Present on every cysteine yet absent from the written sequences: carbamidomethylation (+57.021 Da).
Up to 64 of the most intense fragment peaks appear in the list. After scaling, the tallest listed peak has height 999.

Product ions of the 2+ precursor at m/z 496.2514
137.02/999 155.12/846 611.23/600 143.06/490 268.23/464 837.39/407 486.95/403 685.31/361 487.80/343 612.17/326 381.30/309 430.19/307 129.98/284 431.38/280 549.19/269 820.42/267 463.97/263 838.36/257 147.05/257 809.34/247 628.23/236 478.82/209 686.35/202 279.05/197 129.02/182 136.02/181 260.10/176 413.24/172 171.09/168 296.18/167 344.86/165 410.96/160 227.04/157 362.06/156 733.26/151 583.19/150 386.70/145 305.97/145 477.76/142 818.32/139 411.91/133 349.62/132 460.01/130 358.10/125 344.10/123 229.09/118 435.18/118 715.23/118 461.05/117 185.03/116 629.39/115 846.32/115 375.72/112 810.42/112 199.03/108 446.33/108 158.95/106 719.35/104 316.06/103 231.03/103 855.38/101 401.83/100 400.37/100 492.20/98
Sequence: ER(+10.01)WEPEK(+8.01) (strong, 90%)
Modifications: a heavy SILAC label on R2 and a heavy SILAC label on K7 | Formula: C31[13C]12H64N6[15N]6O14 | Calculated mass: 990.4890 Da | Mass error: -0.7 ppm | Share of listed intensity explained: 36% | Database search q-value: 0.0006 | Organism: Saccharomyces cerevisiae | Neutral mass: 990.488 Da | Order taken from the database: E1-R2, W3-E4, P5-E6
Marked peaks:
m/z 137.02: y1-H2O
m/z 155.12: y1
m/z 611.23: b4
m/z 268.23: a2
m/z 837.39: b6
m/z 486.95: parent-H2O++
m/z 381.30: y3
m/z 820.42: b6-NH3
m/z 838.36: b6 isotope
m/z 279.05: b2-NH3
m/z 296.18: b2
m/z 158.95: imm(W)

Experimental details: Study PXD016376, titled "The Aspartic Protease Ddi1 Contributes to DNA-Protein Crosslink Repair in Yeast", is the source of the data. Source species: Saccharomyces cerevisiae. Recorded for this sample: material: chromatin fraction. Protease for the digest: trypsin. The spectra come from Orbitrap Fusion, and fragmentation was by HCD. Fragments were measured at unit resolution, so match them within 0.5 m/z.